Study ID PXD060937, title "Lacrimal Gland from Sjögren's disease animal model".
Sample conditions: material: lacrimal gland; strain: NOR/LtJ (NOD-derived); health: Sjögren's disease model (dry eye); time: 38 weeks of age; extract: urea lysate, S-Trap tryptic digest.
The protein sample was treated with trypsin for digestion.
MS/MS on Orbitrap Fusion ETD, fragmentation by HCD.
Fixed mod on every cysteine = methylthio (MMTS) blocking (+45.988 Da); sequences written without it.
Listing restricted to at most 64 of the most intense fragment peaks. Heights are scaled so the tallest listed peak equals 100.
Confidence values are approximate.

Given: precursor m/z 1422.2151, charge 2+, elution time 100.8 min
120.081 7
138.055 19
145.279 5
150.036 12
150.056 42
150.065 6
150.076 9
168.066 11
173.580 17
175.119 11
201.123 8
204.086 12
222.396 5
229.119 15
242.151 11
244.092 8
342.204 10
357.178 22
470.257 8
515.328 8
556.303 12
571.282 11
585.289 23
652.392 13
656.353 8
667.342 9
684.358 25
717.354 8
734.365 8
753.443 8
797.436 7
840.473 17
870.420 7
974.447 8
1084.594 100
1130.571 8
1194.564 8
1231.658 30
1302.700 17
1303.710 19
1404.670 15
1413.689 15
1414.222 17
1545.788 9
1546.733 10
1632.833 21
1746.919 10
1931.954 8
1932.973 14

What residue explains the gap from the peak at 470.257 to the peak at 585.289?
The separation is 115.032, consistent with aspartate (D) at residue mass 115.027.

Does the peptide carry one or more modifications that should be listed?
None to report.

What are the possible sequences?
1. DILQDVLDADLSNEAFPFSTHQLVR - 0.99

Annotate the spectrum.
y9 at 1084.59, y10 at 1231.66, b6 at 684.36, b5 at 585.29, internal LQD at 357.18, y14 at 1632.83, y11 isotope at 1303.71, y7 at 840.47, y11 at 1302.70, precursor-NH3^2 at 1413.69, b2 at 229.12, y17 isotope at 1932.97, y5 at 652.39, y1 at 175.12, internal LQ at 242.15, b3 at 342.20, y13 at 1545.79, b6-NH3 at 667.34, internal QD at 244.09, y4 at 515.33, b4 at 470.26, y17 at 1931.95, y6 at 753.44, a2 at 201.12, b7 at 797.44, imm F at 120.08